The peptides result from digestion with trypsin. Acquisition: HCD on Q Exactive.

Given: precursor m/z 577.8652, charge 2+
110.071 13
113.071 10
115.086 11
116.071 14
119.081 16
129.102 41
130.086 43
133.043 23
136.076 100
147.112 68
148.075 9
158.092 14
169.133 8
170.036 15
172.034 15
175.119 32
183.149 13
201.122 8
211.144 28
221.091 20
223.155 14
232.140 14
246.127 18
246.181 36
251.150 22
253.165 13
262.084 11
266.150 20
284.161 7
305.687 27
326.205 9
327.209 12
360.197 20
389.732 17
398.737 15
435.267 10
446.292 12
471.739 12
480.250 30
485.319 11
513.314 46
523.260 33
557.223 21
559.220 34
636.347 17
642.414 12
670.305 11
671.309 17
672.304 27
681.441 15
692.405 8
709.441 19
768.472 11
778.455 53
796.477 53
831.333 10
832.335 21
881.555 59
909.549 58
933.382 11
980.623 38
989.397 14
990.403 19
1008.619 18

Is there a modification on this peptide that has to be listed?
No, nothing to report.

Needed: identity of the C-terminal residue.
Lysine, i.e. K.

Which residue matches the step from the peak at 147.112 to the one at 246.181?
The distance between the peaks is 99.069, which fits the residue mass of valine (V), 99.068.

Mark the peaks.
147.112 y1, 881.555 a9, 909.549 b9, 778.455 b8-18, 513.314 b5, 130.086 y1-17, 129.102 y1-18, 980.623 a10, 246.181 y2, 305.687 b6^2, 266.150 internal-PVS-18, 709.441 b7, 1008.619 b10, 389.732 b8-18^2, 681.441 a7, 398.737 b8^2, 253.165 b2-17, 642.414 y6, 446.292 y4, 485.319 a5, 692.405 b7-17, 284.161 internal-PVS

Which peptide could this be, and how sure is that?
LRSGVPVSLVK
Match confidence: confident, 99%

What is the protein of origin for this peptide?
BPI fold-containing family B member 1 (BPIFB1, Q8TDL5, Homo sapiens), residues 442 to 452.